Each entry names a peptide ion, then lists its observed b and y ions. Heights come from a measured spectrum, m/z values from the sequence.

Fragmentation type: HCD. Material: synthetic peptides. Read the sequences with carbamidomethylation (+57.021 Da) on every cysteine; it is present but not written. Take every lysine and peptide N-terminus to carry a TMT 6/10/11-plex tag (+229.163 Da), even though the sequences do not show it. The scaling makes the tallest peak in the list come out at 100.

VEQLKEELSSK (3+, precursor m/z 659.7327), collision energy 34
```text
329.239 [33] (b1+)
376.276 [21] (y1+)
458.281 [27] (b2+)
463.308 [19] (y2+)
528.845 [32] (b5++)
550.340 [38] (y3+)
586.340 [13] (b3+)
593.366 [45] (b6++)
639.887 [22] (y7++)
657.887 [100] (b7++)
663.424 [42] (y4+)
696.429 [20] (y8++)
699.424 [11] (b4+)
714.429 [35] (b8++)
757.945 [17] (b9++)
760.458 [31] (y9++)
792.466 [23] (y5+)
801.461 [8] (b10++)
824.980 [41] (y10++)
921.509 [13] (y6+)
```

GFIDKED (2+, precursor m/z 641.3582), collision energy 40
```text
134.045 [2] (y1+)
287.192 [34] (b1+)
434.260 [51] (b2+)
510.318 [9] (b5++)
547.344 [29] (b3+)
574.839 [16] (b6++)
620.345 [93] (y3+)
662.371 [100] (b4+)
735.372 [25] (y4+)
848.456 [12] (y5+)
995.525 [10] (y6+)
```

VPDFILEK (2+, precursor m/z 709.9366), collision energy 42
```text
329.239 [100] (b1+)
376.276 [59] (y1+)
426.291 [1] (b2+)
505.318 [38] (y2+)
541.318 [35] (b3+)
618.402 [42] (y3+)
688.387 [13] (b4+)
731.486 [10] (y4+)
801.471 [7] (b5+)
878.555 [14] (y5+)
914.555 [3] (b6+)
993.582 [4] (y6+)
1043.597 [2] (b7+)
1090.635 [25] (y7+)
```

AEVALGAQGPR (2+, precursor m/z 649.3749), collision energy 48
```text
175.119 [23] (y1+)
272.172 [16] (y2+)
301.207 [47] (b1+)
329.193 [17] (y3+)
430.250 [100] (b2+)
457.252 [7] (y4+)
528.289 [5] (y5+)
529.318 [68] (b3+)
585.310 [12] (y6+)
600.355 [90] (b4+)
698.394 [6] (y7+)
713.440 [19] (b5+)
769.432 [10] (y8+)
770.461 [38] (b6+)
841.498 [7] (b7+)
868.500 [12] (y9+)
969.557 [1] (b8+)
997.543 [4] (y10+)
```

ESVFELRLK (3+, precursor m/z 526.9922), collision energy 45
```text
323.234 [5] (y3++)
359.213 [44] (b1+)
376.276 [79] (y1+)
379.776 [60] (y4++)
444.297 [2] (y5++)
446.245 [93] (b2+)
489.360 [73] (y2+)
517.832 [4] (y6++)
545.313 [100] (b3+)
545.808 [7] (b7++)
567.366 [4] (y7++)
610.882 [10] (y8++)
692.382 [51] (b4+)
758.545 [4] (y4+)
821.424 [43] (b5+)
887.588 [2] (y5+)
934.508 [7] (b6+)
1034.656 [5] (y6+)
1133.724 [1] (y7+)
1220.756 [3] (y8+)
```

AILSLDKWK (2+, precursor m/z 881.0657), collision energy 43
```text
301.207 [100] (b1+)
376.276 [49] (y1+)
414.291 [50] (b2+)
527.375 [31] (b3+)
562.355 [30] (y2+)
614.407 [20] (b4+)
727.492 [6] (b5+)
842.518 [26] (b6+)
919.613 [24] (y3+)
1034.640 [7] (y4+)
1234.756 [6] (y6+)
1347.840 [5] (y7+)
```

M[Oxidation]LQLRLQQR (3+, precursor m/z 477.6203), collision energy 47
```text
175.119 [100] (y1+)
303.178 [26] (y2+)
350.714 [5] (y5++)
377.206 [24] (b1+)
407.256 [11] (y6++)
431.236 [43] (y3+)
444.270 [9] (b5++)
471.286 [18] (y7++)
490.290 [12] (b2+)
527.828 [25] (y8++)
544.320 [66] (y4+)
```

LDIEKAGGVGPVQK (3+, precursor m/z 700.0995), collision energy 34
```text
343.254 [23] (b1+)
350.731 [10] (y4++)
376.276 [38] (y1+)
379.242 [6] (y5++)
457.287 [3] (y7++)
458.281 [58] (b2+)
504.334 [40] (y2+)
529.337 [27] (b5++)
564.855 [28] (b6++)
571.365 [10] (b3+)
593.366 [22] (b7++)
603.403 [6] (y3+)
621.877 [48] (b8++)
671.411 [65] (b9++)
699.945 [100] (y10++)
748.448 [4] (b11++)
757.477 [71] (y5+)
764.467 [16] (y11++)
797.982 [20] (b12++)
821.009 [42] (y12++)
856.545 [8] (y6+)
862.011 [14] (b13++)
878.522 [26] (y13++)
913.567 [10] (y7+)
970.588 [62] (y8+)
1185.724 [4] (b7+)
1242.746 [5] (b8+)
```

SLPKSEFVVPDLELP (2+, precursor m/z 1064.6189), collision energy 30
```text
116.071 [4] (y1+)
229.155 [4] (y2+)
317.202 [2] (b1+)
430.286 [5] (b2+)
624.374 [11] (b7++)
673.908 [42] (b8++)
683.361 [3] (y6+)
723.442 [100] (b9++)
771.968 [1] (b10++)
829.482 [39] (b11++)
884.597 [1] (b4+)
886.024 [17] (b12++)
950.545 [68] (b13++)
1007.087 [27] (b14++)
1100.672 [2] (b6+)
1247.740 [4] (b7+)
1346.808 [11] (b8+)
1445.877 [22] (b9+)
```

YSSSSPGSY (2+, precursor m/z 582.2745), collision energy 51
```text
182.081 [100] (y1+)
269.113 [20] (y2+)
393.234 [90] (b1+)
480.266 [83] (b2+)
567.298 [79] (b3+)
654.330 [52] (b4+)
741.362 [22] (b5+)
```

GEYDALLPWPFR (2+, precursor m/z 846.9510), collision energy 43
```text
175.119 [45] (y1+)
287.192 [14] (b1+)
416.234 [27] (b2+)
419.240 [22] (y3+)
694.325 [100] (b4+)
702.372 [32] (y5+)
765.362 [92] (b5+)
815.456 [10] (y6+)
878.446 [64] (b6+)
991.530 [27] (b7+)
999.577 [45] (y8+)
1114.604 [6] (y9+)
```